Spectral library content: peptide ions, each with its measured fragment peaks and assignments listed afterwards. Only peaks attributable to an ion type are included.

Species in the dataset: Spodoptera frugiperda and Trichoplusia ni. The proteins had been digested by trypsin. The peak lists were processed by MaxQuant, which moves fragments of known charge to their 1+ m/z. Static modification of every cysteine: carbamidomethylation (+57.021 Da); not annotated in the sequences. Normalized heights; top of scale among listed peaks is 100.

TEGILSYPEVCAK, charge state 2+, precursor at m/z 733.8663
-----
1236.618(7) "y11"
1066.524(31) "y9"
953.439(28) "y8"
866.407(23) "y7"
703.344(78) "y6"
606.293(4) "y5"
557.237(7) "internal PEVCA"
486.198(11) "internal PEVC"
477.252(21) "y4"
401.203(12) "b4"
383.192(6) "b4-H2O"
378.181(38) "y3"
373.208(27) "a4"
326.171(20) "internal PEV"
288.119(100) "b3"
270.108(12) "b3-H2O"
231.098(56) "b2"
218.150(7) "y2"
213.087(7) "b2-H2O"
203.103(40) "a2"
201.123(13) "y2-NH3"
147.113(33) "y1"
136.076(26) "imm. Y"
130.086(17) "y1-NH3"
129.102(35) "y1-H2O"
-----
Conf.: very high, 99%

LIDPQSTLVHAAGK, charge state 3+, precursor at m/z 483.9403
-----
1108.610(28) "y11"
1091.585(2) "y11-NH3"
1090.598(6) "y11-H2O"
1011.559(9) "y10"
994.534(20) "y10-NH3"
883.499(39) "y9"
796.467(14) "y8"
695.421(10) "y7"
626.352(2) "internal PQSTLV"
582.336(18) "y6"
527.283(3) "internal PQSTL"
497.277(5) "y10-H2O^2"
451.269(2) "internal TLVH"
428.176(2) "internal DPQS"
421.255(2) "internal LVHA"
379.208(3) "internal VHAA"
346.208(22) "y4"
342.202(7) "b3"
341.146(7) "internal DPQ"
337.162(3) "internal HAAG"
313.151(7) "internal PQS"
308.170(4) "internal VHA"
280.141(4) "internal HAA"
275.171(17) "y3"
242.135(3) "y5^2"
237.135(2) "internal VH"
229.118(4) "internal ID"
227.175(18) "b2"
226.119(31) "internal PQ"
216.098(2) "internal QS"
215.139(2) "internal TL"
213.087(9) "internal DP"
209.104(11) "internal HA"
204.134(16) "y2"
201.123(3) "internal ID-CO"
199.181(100) "a2"
198.124(10) "internal PQ-CO"
198.087(2) "internal QS-H2O"
197.129(2) "internal TL-H2O"
187.144(3) "internal TL-CO"
187.108(2) "y2-NH3"
186.124(4) "y2-H2O"
185.092(19) "internal DP-CO"
181.109(2) "internal HA-CO"
147.113(11) "y1"
130.086(7) "y1-NH3"
129.102(14) "y1-H2O"
129.066(2) "internal AG"
110.072(21) "imm. H"
-----
Conf.: very high, 99%

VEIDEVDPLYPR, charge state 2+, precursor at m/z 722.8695
-----
1345.658(1) "y11"
1216.620(10) "y10"
1103.536(16) "y9"
988.509(8) "y8"
970.494(1) "y8-H2O"
859.467(6) "y7"
760.398(10) "y6"
645.371(100) "y5"
628.345(2) "y5-NH3"
586.271(1) "b5"
548.320(1) "y4"
487.203(1) "internal EIDE"
459.169(1) "internal DEVD"
457.229(3) "b4"
435.235(5) "y3"
418.209(2) "y3-NH3"
374.206(3) "internal PLY"
358.160(7) "internal EID"
344.145(6) "internal DEV"
342.201(2) "b3"
340.150(4) "internal EID-H2O"
326.171(2) "internal DPL"
326.134(1) "internal DEV-H2O"
272.172(19) "y2"
255.145(7) "y2-NH3"
245.077(10) "internal DE"
229.118(52) "b2"
217.081(1) "internal DE-CO"
211.144(3) "internal PL"
201.123(36) "a2"
183.149(1) "internal PL-CO"
175.119(5) "y1"
-----
Conf.: very high, 99%

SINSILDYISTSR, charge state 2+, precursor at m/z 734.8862
-----
1268.651(8) "y11"
1154.613(7) "y10"
1067.563(6) "y9"
954.488(100) "y8"
841.405(52) "y7"
726.380(48) "y6"
563.314(4) "y5"
497.272(5) "b5-H2O"
450.229(20) "y4"
402.197(12) "b4"
392.179(5) "internal LDY"
384.186(25) "b4-H2O"
315.166(21) "b3"
297.154(14) "b3-H2O"
245.128(5) "y2-NH3"
201.123(38) "b2"
175.119(59) "y1"
173.128(83) "a2"
158.092(5) "y1-NH3"
136.076(67) "imm. Y"
-----
Conf.: very high, 99%